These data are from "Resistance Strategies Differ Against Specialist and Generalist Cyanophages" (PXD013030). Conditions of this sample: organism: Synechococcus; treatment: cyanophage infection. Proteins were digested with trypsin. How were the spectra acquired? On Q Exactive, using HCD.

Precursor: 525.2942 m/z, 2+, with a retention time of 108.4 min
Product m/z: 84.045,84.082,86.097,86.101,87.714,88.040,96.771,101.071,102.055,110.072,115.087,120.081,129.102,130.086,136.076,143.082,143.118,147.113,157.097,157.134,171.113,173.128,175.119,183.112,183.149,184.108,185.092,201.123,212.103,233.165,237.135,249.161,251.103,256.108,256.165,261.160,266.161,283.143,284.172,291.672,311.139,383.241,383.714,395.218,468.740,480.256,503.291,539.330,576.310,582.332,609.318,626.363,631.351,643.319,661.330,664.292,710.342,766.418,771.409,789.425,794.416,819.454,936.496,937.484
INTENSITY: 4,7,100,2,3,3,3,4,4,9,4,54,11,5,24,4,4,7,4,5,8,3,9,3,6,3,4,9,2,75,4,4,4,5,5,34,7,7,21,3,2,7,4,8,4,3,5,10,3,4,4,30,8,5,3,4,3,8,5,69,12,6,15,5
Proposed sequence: LFYSGVVHK - 0.99
Modifications: none | Chemical formula: C51H76N12O12 | Calculated monoisotopic mass: 1048.5706 Da | Cleavages seen: 7 of 8 | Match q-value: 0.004 | Measured neutral mass: 1048.574 Da | Termini: one end was not made by the enzyme
Ion assignments:
* 147.113 = y(1)
* 284.172 = y(2)
* 383.241 = y(3)
* 539.330 = y(5)
* 626.363 = y(6)
* 789.425 = y(7)
* 395.218 = y(7) 2+
* 936.496 = y(8)
* 261.160 = b(2)
* 766.418 = b(7)
* 129.102 = y(1)-H2O
* 130.086 = y(1)-NH3
* 266.161 = y(2)-H2O
* 771.409 = y(7)-H2O
* 233.165 = a(2)
* 157.097 = int GV
* 237.135 = int VH
* 251.103 = int YS
* 256.165 = int GVV
* 283.143 = int FY-CO
* 311.139 = int FY
* 84.082 = K-NH3 immonium
* 86.097 = L/I immonium
* 110.072 = H immonium
* 120.081 = F immonium
* 136.076 = Y immonium